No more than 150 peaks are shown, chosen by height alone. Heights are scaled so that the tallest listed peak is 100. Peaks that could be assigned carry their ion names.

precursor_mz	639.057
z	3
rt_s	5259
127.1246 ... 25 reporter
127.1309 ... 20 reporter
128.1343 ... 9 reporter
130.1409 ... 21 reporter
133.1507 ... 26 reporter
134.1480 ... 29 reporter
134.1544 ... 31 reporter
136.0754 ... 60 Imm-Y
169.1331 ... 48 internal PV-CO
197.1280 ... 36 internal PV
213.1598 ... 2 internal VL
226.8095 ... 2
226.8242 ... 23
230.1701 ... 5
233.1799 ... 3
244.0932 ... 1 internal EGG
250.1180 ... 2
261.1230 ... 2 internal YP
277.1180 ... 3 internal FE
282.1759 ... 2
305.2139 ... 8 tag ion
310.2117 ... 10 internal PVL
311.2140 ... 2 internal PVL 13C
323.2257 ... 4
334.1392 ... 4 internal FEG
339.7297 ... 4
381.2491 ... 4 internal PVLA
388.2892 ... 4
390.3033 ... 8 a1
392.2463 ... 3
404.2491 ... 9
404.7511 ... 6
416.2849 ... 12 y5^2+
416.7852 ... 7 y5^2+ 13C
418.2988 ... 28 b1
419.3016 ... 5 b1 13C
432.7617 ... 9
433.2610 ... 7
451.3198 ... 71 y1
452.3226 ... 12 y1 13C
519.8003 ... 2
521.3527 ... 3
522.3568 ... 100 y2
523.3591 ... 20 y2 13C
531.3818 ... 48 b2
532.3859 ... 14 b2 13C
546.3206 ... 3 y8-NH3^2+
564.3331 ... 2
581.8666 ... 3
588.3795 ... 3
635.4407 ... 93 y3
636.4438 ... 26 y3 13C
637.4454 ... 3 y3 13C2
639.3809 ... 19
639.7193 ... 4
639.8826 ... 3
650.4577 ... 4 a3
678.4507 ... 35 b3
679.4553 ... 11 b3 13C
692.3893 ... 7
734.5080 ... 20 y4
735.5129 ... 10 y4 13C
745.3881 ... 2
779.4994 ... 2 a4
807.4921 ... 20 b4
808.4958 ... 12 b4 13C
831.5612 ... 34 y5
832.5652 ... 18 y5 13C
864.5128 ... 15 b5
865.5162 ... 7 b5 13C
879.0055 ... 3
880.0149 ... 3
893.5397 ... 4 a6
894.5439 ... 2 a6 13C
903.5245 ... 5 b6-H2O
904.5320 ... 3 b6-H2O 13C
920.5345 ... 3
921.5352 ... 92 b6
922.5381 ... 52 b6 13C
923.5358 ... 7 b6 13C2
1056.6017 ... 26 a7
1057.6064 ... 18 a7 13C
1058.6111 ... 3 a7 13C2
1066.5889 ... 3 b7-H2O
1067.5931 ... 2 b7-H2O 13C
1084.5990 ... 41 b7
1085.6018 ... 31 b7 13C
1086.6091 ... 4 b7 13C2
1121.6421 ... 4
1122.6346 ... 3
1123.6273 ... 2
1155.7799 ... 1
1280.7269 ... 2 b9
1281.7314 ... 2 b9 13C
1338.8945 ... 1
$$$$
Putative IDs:
  (+304.21)-LLFEGGYPVLAK(+304.21) (confident)
Calculated mass: 1914.1476 Da; Intensity explained: 89%; Neutral mass: 1914.149 Da

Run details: The proteins had been digested by trypsin. Recorded on Orbitrap Fusion Lumos.